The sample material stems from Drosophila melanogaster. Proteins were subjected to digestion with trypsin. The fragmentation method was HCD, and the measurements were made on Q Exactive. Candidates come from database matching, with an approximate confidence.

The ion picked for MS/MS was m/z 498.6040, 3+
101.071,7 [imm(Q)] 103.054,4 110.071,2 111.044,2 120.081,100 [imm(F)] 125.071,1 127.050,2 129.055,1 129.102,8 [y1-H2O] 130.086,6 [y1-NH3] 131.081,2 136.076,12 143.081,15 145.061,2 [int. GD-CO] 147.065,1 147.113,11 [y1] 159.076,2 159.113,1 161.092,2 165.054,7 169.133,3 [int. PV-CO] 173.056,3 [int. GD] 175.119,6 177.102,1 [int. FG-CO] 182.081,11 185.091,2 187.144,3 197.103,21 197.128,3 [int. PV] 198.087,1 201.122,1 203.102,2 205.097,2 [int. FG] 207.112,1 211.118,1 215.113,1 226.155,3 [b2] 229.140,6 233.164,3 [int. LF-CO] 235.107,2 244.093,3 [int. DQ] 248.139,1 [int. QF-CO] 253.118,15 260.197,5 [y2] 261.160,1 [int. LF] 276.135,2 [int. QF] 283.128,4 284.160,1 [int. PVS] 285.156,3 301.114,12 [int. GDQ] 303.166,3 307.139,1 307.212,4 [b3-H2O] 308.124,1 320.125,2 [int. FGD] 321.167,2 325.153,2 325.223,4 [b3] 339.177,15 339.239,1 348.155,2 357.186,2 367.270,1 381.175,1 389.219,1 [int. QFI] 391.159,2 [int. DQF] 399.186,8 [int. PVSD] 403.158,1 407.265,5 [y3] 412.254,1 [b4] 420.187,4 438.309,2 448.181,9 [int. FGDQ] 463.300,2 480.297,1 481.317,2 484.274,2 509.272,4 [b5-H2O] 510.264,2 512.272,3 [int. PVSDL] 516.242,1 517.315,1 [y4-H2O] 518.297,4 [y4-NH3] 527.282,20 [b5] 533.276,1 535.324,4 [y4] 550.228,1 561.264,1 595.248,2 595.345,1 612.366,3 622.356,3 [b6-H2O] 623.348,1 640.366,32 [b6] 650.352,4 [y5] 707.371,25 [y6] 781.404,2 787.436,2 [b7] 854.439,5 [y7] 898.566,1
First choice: KPVSDLFGDQFIK
Confidence: very high
PTMs: none; Elemental formula: C70H108N16O20; Monoisotopic mass: 1492.7926 Da; Cleavages seen: 11 of 12